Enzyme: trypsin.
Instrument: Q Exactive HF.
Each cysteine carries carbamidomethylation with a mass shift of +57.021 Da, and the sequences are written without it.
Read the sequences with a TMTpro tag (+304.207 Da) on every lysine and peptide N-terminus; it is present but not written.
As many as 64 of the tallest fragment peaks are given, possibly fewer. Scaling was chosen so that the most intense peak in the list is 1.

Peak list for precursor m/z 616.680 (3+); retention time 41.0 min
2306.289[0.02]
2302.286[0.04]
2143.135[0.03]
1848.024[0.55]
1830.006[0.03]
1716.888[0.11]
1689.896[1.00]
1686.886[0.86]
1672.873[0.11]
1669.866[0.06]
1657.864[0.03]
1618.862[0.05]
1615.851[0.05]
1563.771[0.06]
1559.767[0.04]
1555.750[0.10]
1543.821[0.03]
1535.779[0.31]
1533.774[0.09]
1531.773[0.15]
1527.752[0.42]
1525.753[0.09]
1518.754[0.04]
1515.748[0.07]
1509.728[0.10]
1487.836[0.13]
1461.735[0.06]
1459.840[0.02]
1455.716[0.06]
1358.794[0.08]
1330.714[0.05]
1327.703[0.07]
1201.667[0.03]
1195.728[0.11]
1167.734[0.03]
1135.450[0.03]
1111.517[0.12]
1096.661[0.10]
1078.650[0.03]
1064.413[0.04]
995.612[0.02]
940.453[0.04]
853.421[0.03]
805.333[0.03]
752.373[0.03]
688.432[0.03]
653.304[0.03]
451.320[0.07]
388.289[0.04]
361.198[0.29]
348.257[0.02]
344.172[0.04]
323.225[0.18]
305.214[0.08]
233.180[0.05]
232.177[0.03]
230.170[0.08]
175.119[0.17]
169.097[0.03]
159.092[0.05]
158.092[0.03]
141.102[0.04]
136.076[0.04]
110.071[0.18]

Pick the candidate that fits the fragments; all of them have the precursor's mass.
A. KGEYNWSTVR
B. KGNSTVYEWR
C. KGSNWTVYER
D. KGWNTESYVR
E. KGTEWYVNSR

B, which is KGNSTVYEWR. Matched fragment ions of the b and y series: 2 for A, 12 for B, 4 for C, 3 for D and 2 for E.

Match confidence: secure
Peak assignments: 136.076 is Y immonium, 158.092 is y1-NH3, 159.092 is W immonium, 175.119 is y1, 305.214 is cleaved tag, 344.172 is y2-NH3, 361.198 is y2, 653.304 is y4, 752.373 is y5, 853.421 is y6, 940.453 is y7, 995.612 is b4, 1078.650 is b5-H2O, 1096.661 is b5, 1111.517 is y9, 1167.734 is a6, 1195.728 is b6, 1358.794 is b7, 1459.840 is a8, 1487.836 is b8, 1848.024 is precursor